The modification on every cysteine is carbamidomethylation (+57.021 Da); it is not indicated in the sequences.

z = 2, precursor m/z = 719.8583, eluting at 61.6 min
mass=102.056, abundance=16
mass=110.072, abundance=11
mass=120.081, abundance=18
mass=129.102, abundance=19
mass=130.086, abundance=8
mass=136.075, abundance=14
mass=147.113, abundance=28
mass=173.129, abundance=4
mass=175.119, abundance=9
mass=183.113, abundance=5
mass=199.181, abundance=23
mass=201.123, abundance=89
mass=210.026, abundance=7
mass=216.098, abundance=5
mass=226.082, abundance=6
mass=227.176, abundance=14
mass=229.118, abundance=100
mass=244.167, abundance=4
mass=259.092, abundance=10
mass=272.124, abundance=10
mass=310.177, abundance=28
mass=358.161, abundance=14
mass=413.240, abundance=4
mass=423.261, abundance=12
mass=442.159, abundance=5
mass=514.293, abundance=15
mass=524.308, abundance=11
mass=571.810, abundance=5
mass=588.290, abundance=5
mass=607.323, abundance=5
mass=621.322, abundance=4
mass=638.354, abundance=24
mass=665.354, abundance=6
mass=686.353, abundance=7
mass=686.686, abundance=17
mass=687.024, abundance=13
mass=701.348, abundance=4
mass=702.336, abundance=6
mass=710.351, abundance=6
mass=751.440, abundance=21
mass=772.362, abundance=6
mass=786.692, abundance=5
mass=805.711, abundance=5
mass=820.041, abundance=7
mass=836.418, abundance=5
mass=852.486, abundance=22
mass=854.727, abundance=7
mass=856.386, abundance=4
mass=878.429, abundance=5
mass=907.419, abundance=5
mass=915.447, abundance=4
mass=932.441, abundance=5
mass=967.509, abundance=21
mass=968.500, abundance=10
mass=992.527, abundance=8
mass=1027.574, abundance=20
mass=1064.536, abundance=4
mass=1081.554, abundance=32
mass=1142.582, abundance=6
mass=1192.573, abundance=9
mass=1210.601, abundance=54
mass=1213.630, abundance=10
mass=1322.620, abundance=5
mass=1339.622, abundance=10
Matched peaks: 229.118 is b2; 201.123 is a2; 1210.601 is y10; 1081.554 is y9; 147.113 is y1; 310.177 is y2; 638.354 is y5; 852.486 is y7; 967.509 is y8; 751.440 is y6; 129.102 is y1-H2O; 102.056 is E immonium; 136.075 is Y immonium; 358.161 is b3; 423.261 is y3; 524.308 is y4; 259.092 is int(EE); 1192.573 is y10-H2O; 130.086 is y1-NH3; 1322.620 is y11-NH3; 216.098 is int(NT); 621.322 is y5-NH3; 1064.536 is y9-NH3
Candidate: VEENDTLNTLYK
How sure: 99%
Close rivals: n/a
Modified residues: none
Molecular formula: C62H99N15O24
Monoisotopic mass: 1437.6987 Da
Error: +2.3 ppm
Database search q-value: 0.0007
Neutral mass: 1437.702 Da
Residues whose order the peaks leave open: V1-E2

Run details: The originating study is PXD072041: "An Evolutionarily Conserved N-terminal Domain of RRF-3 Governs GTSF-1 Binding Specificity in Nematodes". The study covers Caenorhabditis briggsae and Pristionchus pacificus. Sample conditions: material: whole animals (gravid adults); genotype: wild type; treatment: IgG control (rabbit IgG); time: adult; extract: immunoprecipitation. Enzymatic digestion was performed using trypsin. Fragment spectra were generated by HCD and measured on Q Exactive Plus.